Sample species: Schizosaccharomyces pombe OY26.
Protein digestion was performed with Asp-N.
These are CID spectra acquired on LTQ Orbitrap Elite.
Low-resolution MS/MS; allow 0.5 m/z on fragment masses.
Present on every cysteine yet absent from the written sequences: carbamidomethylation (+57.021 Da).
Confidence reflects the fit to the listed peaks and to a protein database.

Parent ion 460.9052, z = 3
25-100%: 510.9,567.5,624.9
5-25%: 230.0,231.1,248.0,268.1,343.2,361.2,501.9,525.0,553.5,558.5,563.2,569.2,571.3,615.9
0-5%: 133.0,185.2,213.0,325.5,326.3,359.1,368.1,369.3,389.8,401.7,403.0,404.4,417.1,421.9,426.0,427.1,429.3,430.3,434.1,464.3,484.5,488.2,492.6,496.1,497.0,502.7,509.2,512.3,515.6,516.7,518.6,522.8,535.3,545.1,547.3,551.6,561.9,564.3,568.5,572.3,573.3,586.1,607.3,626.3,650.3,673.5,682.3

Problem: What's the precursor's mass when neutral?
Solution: Using (m/z − 1.00728) × 3, the mass is 1379.694 Da.

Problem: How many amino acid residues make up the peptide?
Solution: 12 residues.

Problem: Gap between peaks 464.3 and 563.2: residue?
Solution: The difference is 98.9, which corresponds to valine (V), residue mass 99.1.

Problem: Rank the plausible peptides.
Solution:
1. DGKYVSKELIDN (0.99)

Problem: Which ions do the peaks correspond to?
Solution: 133.0 = y1, 230.0 = y2-H2O, 248.0 = y2, 361.2 = y3, 464.3 = b4, 510.9 = b9++, 558.5 = b10-H2O++, 563.2 = b5, 564.3 = b5 iso1, 567.5 = b10++, 624.9 = b11++, 650.3 = b6

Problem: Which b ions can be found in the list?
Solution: b4, b5, b6, b9, b10 and b11.

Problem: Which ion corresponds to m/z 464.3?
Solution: That's b4 at m/z 464.3, in other words the first 4 residues (DGKY), charge 1+.

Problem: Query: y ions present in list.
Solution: y1, y2 and y3.